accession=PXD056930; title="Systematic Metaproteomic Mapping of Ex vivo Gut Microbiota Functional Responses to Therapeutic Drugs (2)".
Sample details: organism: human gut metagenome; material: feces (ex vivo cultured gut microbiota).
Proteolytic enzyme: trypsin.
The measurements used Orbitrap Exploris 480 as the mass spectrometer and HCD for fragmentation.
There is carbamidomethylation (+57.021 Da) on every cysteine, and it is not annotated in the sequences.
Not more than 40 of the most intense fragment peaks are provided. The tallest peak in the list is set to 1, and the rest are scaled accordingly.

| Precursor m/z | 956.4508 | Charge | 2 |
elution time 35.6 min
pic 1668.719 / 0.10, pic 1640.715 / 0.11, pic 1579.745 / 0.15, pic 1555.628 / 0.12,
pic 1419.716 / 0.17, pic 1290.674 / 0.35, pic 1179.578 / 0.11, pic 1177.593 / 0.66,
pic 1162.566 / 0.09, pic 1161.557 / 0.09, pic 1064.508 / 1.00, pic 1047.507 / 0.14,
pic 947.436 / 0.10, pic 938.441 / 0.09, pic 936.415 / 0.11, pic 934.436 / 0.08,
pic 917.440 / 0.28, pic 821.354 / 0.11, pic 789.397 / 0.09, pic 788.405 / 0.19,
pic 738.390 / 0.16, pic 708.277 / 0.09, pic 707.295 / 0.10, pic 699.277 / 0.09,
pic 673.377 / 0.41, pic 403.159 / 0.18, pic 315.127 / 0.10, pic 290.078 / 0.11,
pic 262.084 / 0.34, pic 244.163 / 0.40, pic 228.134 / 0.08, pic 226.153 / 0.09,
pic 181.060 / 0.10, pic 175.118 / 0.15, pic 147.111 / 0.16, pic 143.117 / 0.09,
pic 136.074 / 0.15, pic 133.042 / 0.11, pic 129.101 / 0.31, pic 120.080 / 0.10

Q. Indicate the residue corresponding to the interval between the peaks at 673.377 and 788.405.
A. The two peaks differ by 115.028; this matches aspartate (D), residue mass 115.027.

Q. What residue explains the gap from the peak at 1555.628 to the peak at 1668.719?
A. Between the peaks lies a gap of 113.091, matching leucine or isoleucine (L/I), for which the residue mass is 113.084.

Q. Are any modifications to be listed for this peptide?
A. None to report.

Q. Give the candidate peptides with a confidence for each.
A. GSSTCELIFEDCRIPK
Conf.: high, 99%

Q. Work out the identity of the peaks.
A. imm F = 120.08 | y1-H2O = 129.10 | imm C(cam) = 133.04 | y1 = 147.11 | y2-H2O = 226.15 | y2 = 244.16 | int TC = 262.08 | int CE = 290.08 | b4-H2O = 315.13 | int CEL = 403.16 | y5 = 673.38 | y6 = 788.41 | y7 = 917.44 | prec-H2O(2+) = 947.44 | y8 = 1064.51 | y9 = 1177.59 | y10 = 1290.67 | y11 = 1419.72 | b13 = 1555.63 | y12 = 1579.75 | a14 = 1640.72 | b14 = 1668.72

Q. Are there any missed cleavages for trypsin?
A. 1, on the C-terminal side of R13.

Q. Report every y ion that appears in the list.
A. y1, y2, y5, y6, y7, y8, y9, y10, y11 and y12.

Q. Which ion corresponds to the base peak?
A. The peak at m/z 1064.508 is y8: the last 8 residues (FEDCRIPK), charge 1+.

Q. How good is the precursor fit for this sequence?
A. m/z (calc) = 956.4506; error = +0.2 ppm.